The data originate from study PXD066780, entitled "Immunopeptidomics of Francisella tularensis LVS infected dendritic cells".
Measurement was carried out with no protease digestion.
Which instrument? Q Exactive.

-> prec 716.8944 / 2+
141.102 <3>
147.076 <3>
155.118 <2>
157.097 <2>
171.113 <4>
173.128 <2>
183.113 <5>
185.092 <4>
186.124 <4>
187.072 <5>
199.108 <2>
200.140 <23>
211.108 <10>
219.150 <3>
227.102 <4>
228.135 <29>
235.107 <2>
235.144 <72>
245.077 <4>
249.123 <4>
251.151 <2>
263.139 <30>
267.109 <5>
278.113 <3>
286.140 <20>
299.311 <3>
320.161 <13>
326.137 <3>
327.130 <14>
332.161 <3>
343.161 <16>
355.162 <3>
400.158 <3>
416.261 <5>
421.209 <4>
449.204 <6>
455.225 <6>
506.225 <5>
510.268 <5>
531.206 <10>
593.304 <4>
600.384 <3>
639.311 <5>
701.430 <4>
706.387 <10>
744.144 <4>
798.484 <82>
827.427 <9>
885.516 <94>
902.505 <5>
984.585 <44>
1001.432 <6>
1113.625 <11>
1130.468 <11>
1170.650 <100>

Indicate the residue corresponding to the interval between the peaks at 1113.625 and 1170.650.
Between the peaks lies a gap of 57.025, matching glycine (G), for which the residue mass is 57.021.

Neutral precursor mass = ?
Neutral mass = 2 × (m/z − 1.00728) = 1431.774 Da.

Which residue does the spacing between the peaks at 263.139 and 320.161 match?
A residue mass of 57.021, that of glycine (G), matches the observed gap of 57.022.

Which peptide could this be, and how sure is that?
YVGEVSPTALRGAL, 99%

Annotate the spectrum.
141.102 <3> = n/a
147.076 <3> = n/a
155.118 <2> = n/a
157.097 <2> = int(VG)
171.113 <4> = int(PT-CO)
173.128 <2> = n/a
183.113 <5> = n/a
185.092 <4> = int(SP)
186.124 <4> = n/a
187.072 <5> = int(GE)
199.108 <2> = int(PT)
200.140 <23> = n/a
211.108 <10> = n/a
219.150 <3> = n/a
227.102 <4> = n/a
228.135 <29> = n/a
235.107 <2> = n/a
235.144 <72> = a2
245.077 <4> = n/a
249.123 <4> = n/a
251.151 <2> = n/a
263.139 <30> = b2
267.109 <5> = n/a
278.113 <3> = n/a
286.140 <20> = int(VGE)
299.311 <3> = n/a
320.161 <13> = b3
326.137 <3> = n/a
327.130 <14> = n/a
332.161 <3> = n/a
343.161 <16> = n/a
355.162 <3> = n/a
400.158 <3> = n/a
416.261 <5> = y4
421.209 <4> = a4
449.204 <6> = b4
455.225 <6> = n/a
506.225 <5> = n/a
510.268 <5> = n/a
531.206 <10> = n/a
593.304 <4> = n/a
600.384 <3> = y6
639.311 <5> = n/a
701.430 <4> = y7
706.387 <10> = n/a
744.144 <4> = n/a
798.484 <82> = y8
827.427 <9> = n/a
885.516 <94> = y9
902.505 <5> = n/a
984.585 <44> = y10
1001.432 <6> = n/a
1113.625 <11> = y11
1130.468 <11> = n/a
1170.650 <100> = y12

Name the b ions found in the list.
b2, b3 and b4.

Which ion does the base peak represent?
Peak at m/z 1170.650, assigned y12: the last 12 residues (GEVSPTALRGAL), charge 1+.

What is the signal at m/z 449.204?
For m/z 449.204, the assignment is b4: the first 4 residues (YVGE), charge 1+.